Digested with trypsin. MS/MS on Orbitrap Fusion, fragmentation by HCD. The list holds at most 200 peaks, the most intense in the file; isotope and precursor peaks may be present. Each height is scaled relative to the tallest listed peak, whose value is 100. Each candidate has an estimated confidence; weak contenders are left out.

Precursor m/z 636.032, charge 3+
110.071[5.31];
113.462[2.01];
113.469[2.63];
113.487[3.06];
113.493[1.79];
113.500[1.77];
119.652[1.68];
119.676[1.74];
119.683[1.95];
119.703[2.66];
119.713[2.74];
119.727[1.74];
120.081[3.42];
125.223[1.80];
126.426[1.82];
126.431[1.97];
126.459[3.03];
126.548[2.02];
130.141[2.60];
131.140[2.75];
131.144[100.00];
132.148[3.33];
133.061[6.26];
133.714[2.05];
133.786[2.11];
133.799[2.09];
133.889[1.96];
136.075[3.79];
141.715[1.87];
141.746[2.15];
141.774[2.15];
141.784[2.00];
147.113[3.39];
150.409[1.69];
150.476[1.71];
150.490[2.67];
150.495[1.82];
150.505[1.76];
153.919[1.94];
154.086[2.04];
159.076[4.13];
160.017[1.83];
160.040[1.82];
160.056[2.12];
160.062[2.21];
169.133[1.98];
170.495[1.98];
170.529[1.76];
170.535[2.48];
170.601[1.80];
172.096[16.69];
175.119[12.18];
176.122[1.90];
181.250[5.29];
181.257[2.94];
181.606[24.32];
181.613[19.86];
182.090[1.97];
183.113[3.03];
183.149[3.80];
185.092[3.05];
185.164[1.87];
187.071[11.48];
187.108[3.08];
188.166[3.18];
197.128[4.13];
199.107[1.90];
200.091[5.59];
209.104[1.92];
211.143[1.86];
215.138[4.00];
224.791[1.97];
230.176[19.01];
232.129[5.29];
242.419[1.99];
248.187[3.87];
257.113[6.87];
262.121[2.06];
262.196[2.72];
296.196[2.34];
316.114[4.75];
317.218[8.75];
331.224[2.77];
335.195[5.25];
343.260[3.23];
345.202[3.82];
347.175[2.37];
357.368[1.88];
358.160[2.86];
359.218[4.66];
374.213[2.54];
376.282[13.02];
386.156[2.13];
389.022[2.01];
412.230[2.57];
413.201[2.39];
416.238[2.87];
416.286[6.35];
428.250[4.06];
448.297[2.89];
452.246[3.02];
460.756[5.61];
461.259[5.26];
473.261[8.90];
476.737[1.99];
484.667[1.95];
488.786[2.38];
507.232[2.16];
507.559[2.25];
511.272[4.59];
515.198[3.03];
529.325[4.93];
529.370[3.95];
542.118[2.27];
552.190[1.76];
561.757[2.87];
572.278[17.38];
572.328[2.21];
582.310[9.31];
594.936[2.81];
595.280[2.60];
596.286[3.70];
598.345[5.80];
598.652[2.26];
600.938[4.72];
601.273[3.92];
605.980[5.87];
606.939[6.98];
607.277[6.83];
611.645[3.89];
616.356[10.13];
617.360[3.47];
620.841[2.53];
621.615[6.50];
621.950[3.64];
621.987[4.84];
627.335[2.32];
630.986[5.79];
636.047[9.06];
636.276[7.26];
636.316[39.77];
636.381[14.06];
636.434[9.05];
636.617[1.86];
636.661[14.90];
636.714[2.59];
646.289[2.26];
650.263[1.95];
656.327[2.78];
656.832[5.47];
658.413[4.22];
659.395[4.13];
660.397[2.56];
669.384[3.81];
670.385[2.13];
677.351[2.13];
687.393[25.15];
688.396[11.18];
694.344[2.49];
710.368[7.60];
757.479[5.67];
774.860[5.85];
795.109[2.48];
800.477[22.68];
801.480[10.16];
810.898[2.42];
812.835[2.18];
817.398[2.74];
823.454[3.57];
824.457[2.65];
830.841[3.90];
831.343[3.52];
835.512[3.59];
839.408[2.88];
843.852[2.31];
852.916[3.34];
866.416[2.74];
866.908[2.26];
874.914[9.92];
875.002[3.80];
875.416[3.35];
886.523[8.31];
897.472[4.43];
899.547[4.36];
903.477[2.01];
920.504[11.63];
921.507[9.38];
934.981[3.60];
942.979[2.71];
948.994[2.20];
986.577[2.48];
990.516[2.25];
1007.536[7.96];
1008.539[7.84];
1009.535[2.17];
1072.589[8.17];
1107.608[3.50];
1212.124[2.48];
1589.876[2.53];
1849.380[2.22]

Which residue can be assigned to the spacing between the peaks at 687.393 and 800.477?
The peaks are 113.084 apart, matching leucine or isoleucine (L/I) with residue mass 113.084.

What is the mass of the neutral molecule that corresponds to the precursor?
1905.074 Da, from (m/z − 1.00728) × 3.

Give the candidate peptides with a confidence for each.
[+229.1629]-DALSALVSPLQAHAQR
Estimated probability: 0.99

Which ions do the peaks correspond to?
110.071 imm H, 130.141 reporter ion, 131.140 reporter ion, 131.144 reporter ion, 132.148 reporter ion isotope, 175.119 y1, 176.122 y1 isotope, 345.202 b1, 347.175 y6-NH3++, 374.213 y3, 412.230 y7++, 416.238 b2, 452.246 y8-NH3++, 460.756 y8++, 461.259 y8++ isotope, 511.272 y4, 529.325 b3, 582.310 y5, 598.345 b4-H2O, 616.356 b4, 617.360 b4 isotope, 659.395 a5, 660.397 a5 isotope, 669.384 b5-H2O, 670.385 b5-H2O isotope, 687.393 b5, 688.396 b5 isotope, 710.368 y6, 800.477 b6, 801.480 b6 isotope, 823.454 y7, 824.457 y7 isotope, 899.547 b7, 903.477 y8-NH3, 920.504 y8, 921.507 y8 isotope, 986.577 b8, 990.516 y9-NH3, 1007.536 y9, 1008.539 y9 isotope, 1009.535 y9 2nd isotope

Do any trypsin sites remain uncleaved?
None were missed.

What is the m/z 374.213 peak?
m/z 374.213, ion y3, the last 3 residues (AQR), charge 1+.

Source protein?
N-acetylmannosamine kinase (nanK, Q8X9H0), residues 43 to 58.

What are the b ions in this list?
b1, b2, b3, b4, b5, b6, b7 and b8.